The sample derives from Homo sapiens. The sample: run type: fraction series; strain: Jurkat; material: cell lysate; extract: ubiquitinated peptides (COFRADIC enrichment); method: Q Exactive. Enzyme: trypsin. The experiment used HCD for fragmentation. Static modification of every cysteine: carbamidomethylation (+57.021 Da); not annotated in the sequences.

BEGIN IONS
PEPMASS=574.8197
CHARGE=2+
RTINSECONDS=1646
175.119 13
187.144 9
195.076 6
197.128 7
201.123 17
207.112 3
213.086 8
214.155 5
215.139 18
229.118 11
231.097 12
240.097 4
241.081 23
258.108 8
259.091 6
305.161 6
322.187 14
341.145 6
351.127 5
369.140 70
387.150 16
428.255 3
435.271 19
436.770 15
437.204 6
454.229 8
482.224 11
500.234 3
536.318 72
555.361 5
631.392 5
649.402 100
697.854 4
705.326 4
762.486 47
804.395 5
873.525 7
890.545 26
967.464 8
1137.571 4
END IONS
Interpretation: EQ(deam)QILTLFR
Confidence in the match: 0.98
Modifications: deamidation on Q2 | Elemental formula: C52H85N13O16 | Theoretical neutral mass: 1147.6237 Da | Error: +1.0 ppm | Bonds covered: 7 of 8 | Source protein: Endoribonuclease LACTB2 (LACTB2, Q53H82) | Residues: 221-229 | Taxon: Homo sapiens
What each peak is: y1 at 175.119 | y2 at 322.187 | y3 at 435.271 | y4 at 536.318 | y5 at 649.402 | y6 at 762.486 | y7 at 890.545 | b2 at 259.091 | b3 at 387.150 | b4 at 500.234 | y2-NH3 at 305.161 | y5-H2O at 631.392 | y7-NH3 at 873.525 | y7-H2O++ at 436.770 | b2-H2O at 241.081 | b3-H2O at 369.140 | b4-H2O at 482.224 | a2 at 231.097 | LT-CO internal at 187.144 | LT-H2O internal at 197.128 | LT internal at 215.139 | Q(deam)Q internal at 258.108